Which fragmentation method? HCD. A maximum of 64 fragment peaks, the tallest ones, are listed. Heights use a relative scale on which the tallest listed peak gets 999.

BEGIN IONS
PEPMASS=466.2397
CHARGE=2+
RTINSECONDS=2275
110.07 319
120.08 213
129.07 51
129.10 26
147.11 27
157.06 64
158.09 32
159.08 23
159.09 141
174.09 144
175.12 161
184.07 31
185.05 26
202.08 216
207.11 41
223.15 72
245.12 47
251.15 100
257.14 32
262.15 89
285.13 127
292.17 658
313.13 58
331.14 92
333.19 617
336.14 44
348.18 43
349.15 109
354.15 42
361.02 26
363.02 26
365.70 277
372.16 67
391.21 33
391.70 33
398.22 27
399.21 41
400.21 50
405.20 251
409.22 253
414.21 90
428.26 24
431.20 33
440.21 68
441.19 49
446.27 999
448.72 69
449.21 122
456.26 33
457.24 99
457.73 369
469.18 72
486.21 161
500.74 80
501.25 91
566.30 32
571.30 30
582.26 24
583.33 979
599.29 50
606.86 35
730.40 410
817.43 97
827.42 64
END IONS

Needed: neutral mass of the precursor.
In daltons, 930.465, from (m/z − 1.00728) × 2.

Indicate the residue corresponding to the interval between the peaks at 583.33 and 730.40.
The interval measures 147.07 and matches phenylalanine (F), residue mass 147.07.

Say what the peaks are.
110.07 Imm-H, 120.08 Imm-F, 158.09 y1-NH3+, 159.08 int AS, 174.09 a2+, 175.12 y1+, 184.07 b2-H2O+, 185.05 b2-NH3+, 202.08 b2+, 223.15 int HI-CO, 245.12 y2-NH3+, 251.15 int HI, 257.14 int FH-CO, 262.15 y2+, 285.13 int FH, 292.17 y5++, 331.14 b3-H2O+, 333.19 y3+, 349.15 b3+, 354.15 int SFH-H2O, 365.70 y6++, 372.16 int SFH, 398.22 int FHI, 400.21 y7-H2O++, 409.22 y7++, 428.26 y4-H2O+, 446.27 y4+, 457.24 prec-H2O++, 457.73 prec-NH3++, 469.18 b4-NH3+, 486.21 b4+, 566.30 y5-NH3+, 582.26 b5-NH3+, 583.33 y5+, 599.29 b5+, 730.40 y6+, 817.43 y7+

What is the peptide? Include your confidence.
NSFHIASR
ID confidence: very high, 99%